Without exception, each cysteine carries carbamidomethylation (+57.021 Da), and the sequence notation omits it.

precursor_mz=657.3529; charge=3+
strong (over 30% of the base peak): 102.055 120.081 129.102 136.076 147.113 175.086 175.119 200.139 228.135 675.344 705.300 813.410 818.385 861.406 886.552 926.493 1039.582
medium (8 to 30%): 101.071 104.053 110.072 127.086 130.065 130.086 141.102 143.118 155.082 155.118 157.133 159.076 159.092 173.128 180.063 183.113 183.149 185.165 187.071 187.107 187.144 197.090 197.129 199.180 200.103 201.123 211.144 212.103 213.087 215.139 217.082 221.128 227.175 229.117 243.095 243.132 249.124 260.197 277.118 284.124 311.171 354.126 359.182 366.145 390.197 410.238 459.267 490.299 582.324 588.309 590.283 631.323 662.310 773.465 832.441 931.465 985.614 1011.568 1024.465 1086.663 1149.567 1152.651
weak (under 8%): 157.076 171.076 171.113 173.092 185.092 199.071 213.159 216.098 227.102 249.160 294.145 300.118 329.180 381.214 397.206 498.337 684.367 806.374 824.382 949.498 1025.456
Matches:
1. DVLRAEELLLLDAENEK (firm, 99%)
Calculated monoisotopic mass: 1969.0368 Da
Intensity explained: 24%
Cleavages seen: 9 of 16
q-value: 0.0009
Source protein: Envoplakin a (evpla, F1Q4X8)
Position in protein: 41-57
Protein's organism: Danio rerio
Observed mass: 1969.037 Da
Order not fixed by the main ion series: D1-E6, A13-E14, N15-E16
Peak identities: 102.055 is Imm-E; 129.102 is y1-H2O; 130.086 is y1-NH3; 147.113 is y1; 187.107 is a2; 197.090 is b2-H2O; 390.197 is y3; 590.283 is y5; 684.367 is b6; 705.300 is y6; 813.410 is b7; 818.385 is y7; 926.493 is b8; 931.465 is y8; 1039.582 is b9; 1152.651 is b10

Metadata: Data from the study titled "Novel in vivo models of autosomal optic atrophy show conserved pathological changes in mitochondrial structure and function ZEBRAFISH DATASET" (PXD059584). The sample material stems from Danio rerio. Experimental condition: material: larval heads. The protease here was trypsin. Acquisition was done on Q Exactive. Peaks come from MaxQuant's processed lists, in which most multiply charged fragments are given as 1+.